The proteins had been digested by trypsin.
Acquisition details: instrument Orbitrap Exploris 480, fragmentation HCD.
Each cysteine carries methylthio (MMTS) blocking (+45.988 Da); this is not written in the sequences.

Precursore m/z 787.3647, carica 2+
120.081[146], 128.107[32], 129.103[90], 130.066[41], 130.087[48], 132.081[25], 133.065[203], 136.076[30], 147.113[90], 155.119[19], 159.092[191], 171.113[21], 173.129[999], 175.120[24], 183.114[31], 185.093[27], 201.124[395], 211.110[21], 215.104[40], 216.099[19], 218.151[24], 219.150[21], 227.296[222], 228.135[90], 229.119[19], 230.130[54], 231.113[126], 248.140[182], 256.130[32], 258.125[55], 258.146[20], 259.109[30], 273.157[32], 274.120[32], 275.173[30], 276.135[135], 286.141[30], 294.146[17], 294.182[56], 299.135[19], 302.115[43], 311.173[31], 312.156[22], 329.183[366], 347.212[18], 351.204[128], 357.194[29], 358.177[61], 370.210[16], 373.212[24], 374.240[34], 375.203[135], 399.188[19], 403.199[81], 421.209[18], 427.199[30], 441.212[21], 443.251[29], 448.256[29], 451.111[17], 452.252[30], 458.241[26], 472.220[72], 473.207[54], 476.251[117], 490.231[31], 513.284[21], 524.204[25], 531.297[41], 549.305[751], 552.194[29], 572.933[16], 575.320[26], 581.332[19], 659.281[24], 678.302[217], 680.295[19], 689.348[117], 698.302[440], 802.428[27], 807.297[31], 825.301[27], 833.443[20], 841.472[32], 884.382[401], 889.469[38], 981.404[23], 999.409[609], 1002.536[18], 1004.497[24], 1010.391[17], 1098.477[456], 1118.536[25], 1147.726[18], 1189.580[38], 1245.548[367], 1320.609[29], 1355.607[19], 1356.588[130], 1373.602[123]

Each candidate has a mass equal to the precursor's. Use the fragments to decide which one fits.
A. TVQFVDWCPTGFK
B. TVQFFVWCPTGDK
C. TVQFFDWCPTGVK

Candidate A: TVQFVDWCPTGFK. In terms of matched b and y ions, the counts are 15 for A, 7 for B and 7 for C.

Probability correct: 99%
Peak labels:
147.113,y1
294.182,y2
351.204,y3
452.252,y4
549.305,y5
698.302,y6
884.382,y7
999.409,y8
1098.477,y9
1245.548,y10
1373.602,y11
201.124,b2
329.183,b3
476.251,b4
575.320,b5
129.103,y1-H2O
130.087,y1-NH3
531.297,y5-H2O
680.295,y6-H2O
981.404,y8-H2O
1355.607,y11-H2O
1356.588,y11-NH3
678.302,y11-H2O++
183.114,b2-H2O
311.173,b3-H2O
312.156,b3-NH3
458.241,b4-H2O
173.129,a2
448.256,a4
215.104,internal-VD
228.135,internal-VQ
248.140,internal-QF-CO
256.130,internal-PTG
274.120,internal-DW-CO
276.135,internal-QF
302.115,internal-DW
375.203,internal-VQF
403.199,internal-PTGF
451.111,internal-DWC
490.231,internal-QFVD
120.081,Imm-F
159.092,Imm-W